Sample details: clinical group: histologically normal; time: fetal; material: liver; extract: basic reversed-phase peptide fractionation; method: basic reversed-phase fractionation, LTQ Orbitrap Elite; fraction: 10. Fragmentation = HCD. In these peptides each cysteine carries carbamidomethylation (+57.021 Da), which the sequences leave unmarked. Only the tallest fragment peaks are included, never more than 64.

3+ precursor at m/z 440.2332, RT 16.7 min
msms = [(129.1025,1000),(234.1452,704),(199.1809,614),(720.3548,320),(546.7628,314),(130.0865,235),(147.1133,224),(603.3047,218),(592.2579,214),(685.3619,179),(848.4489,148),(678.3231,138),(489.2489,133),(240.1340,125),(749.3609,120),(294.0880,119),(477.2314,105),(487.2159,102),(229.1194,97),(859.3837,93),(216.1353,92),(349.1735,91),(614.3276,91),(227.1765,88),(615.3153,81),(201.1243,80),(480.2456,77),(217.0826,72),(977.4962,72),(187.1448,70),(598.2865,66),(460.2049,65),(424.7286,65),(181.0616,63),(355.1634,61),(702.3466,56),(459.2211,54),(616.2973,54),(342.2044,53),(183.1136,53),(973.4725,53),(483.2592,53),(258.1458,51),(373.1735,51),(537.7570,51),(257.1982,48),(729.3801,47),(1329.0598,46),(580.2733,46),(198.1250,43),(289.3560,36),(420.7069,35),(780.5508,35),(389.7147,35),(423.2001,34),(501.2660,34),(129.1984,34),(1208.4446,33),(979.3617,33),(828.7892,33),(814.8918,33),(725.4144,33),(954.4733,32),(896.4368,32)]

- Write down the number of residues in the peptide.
  The peptide is 11 residues long.

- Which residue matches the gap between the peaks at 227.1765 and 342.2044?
  The gap comes to 115.0279. The residue that fits is aspartate (D), residue mass 115.0269.

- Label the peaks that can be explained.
  147.1133 = y1 +K; 234.1452 = y2 +S; 349.1735 = y3 +D; 477.2314 = y4 +Q; 592.2579 = y5 +D; 720.3548 = y6 +K; 848.4489 = y7 +K; 424.7286 = y7²⁺; 977.4962 = y8 +E; 489.2489 = y8²⁺; 546.7628 = y9²⁺ +D; 603.3047 = y10²⁺ +L; 227.1765 = b2 +LL; 342.2044 = b3 +D; 129.1025 = y1-H2O; 130.0865 = y1-NH3; 216.1353 = y2-H2O; 459.2211 = y4-H2O; 460.2049 = y4-NH3; 702.3466 = y6-H2O; 480.2456 = y8-H2O²⁺; 537.7570 = y9-H2O²⁺; 199.1809 = a2; 201.1243 = int. LD-CO; 229.1194 = int. LD; 240.1340 = int. EK-H2O; 257.1982 = int. KK; 258.1458 = int. EK; 355.1634 = int. DEK-H2O; 373.1735 = int. DEK; 487.2159 = int. KDQD; 501.2660 = int. DEKK

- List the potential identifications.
  LLDEKKDQDSK
Confidence: 0.99

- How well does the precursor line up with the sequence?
  The theoretical m/z is 440.2331, which gives an error of +0.1 ppm.

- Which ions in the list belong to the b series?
  b2 and b3.

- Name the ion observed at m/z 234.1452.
  m/z 234.1452, ion y2, the last 2 residues (SK), charge 1+.

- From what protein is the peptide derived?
  Glutaredoxin-related protein 5, mitochondrial (GLRX5, Q86SX6), residues 147 to 157.